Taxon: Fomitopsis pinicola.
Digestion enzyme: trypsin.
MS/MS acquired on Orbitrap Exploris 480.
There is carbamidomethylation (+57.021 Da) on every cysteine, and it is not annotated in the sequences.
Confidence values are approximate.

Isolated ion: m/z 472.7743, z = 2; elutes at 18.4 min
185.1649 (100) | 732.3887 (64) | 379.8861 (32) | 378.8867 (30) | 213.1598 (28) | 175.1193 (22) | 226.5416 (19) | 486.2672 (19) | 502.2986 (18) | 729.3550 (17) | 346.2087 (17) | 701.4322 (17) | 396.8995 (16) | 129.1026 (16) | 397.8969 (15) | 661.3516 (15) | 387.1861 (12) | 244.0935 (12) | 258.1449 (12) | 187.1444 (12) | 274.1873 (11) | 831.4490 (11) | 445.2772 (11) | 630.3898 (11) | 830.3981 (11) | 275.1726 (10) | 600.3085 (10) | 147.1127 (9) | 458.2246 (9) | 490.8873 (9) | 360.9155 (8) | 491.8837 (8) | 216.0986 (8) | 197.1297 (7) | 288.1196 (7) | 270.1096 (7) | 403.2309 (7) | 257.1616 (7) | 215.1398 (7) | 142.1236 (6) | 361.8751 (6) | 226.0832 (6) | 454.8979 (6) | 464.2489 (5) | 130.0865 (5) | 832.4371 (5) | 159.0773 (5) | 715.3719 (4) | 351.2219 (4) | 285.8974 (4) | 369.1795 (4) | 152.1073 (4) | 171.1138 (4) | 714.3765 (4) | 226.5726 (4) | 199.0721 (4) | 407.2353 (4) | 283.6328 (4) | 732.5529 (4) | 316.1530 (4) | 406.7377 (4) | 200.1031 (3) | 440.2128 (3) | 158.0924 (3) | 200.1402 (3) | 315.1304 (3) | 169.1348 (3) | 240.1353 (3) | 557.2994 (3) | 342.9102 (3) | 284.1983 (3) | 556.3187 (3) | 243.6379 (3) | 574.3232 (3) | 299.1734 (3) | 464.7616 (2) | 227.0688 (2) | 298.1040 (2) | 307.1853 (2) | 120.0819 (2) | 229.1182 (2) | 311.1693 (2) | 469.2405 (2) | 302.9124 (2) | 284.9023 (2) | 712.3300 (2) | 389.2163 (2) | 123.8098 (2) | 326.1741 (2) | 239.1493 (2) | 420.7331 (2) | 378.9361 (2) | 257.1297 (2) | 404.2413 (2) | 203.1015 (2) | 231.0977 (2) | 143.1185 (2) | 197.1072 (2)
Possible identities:
#1 LVASEVAQK (99%)
Elemental formula: C41H73N11O14
Mass error: +0.2 ppm
Share of listed intensity explained: 39%
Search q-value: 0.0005
Protein: Short/branched chain specific acyl-CoA dehydrogenase, mitochondrial (FOMPIDRAFT_1131568, S8F286)
Location: 356-364
Order not fixed by the main ion series: L1-V2
Annotated peaks:
* 129.1026 = y(1)-H2O+
* 130.0865 = y(1)-NH3+
* 147.1127 = y(1)+
* 185.1649 = a(2)+
* 213.1598 = b(2)+
* 257.1616 = y(2)-H2O+
* 258.1449 = y(2)-NH3+
* 270.1096 = int(ASE-H2O)
* 275.1726 = y(2)+
* 284.1983 = b(3)+
* 288.1196 = int(ASE)
* 299.1734 = int(VAQ)
* 316.1530 = int(SEV)
* 346.2087 = y(3)+
* 387.1861 = int(VASE)
* 445.2772 = y(4)+
* 574.3232 = y(5)+
* 661.3516 = y(6)+
* 714.3765 = y(7)-H2O+
* 732.3887 = y(7)+